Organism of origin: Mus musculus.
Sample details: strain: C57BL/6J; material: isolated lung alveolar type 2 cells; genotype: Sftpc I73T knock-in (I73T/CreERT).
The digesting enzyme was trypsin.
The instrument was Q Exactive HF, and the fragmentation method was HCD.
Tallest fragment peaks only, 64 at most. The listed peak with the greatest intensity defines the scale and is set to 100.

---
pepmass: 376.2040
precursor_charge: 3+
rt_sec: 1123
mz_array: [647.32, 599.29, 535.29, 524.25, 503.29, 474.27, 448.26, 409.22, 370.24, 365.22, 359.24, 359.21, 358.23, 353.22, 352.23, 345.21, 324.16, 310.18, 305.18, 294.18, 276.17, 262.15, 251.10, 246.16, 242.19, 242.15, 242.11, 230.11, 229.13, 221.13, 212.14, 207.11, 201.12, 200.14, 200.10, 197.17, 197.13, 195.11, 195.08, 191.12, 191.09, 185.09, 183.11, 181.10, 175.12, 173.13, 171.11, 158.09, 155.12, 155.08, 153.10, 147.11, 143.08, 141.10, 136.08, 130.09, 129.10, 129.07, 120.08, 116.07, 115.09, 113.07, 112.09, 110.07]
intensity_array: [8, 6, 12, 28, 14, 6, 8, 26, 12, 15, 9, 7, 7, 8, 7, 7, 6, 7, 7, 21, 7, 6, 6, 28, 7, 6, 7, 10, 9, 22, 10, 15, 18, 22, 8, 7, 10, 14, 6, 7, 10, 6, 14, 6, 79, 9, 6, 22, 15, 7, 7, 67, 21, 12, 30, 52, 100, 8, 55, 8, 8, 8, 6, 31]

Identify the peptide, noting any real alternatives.
KIQASSM[Oxidation]AFK (99%)

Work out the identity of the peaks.
imm(F) at 120.08, y1-H2O+ at 129.10, y1-NH3+ at 130.09, y1+ at 147.11, y3++ at 183.11, b4-H2O++ at 212.14, b2+ at 242.19, y2-H2O+ at 276.17, y2+ at 294.18, b3-H2O+ at 352.23, b3-NH3+ at 353.22, y3+ at 365.22, b3+ at 370.24, y4-CH4SO+ at 448.26, y5-CH4SO+ at 535.29, y5+ at 599.29

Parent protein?
Transgelin-2 (Tagln2, Q9WVA4), residues 79 to 88.

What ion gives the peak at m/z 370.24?
The ion b3+ accounts for m/z 370.24: the first 3 residues (KIQ), charge 1+.

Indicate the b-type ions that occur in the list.
b2 and b3.

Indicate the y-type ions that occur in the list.
y1, y2, y3 and y5.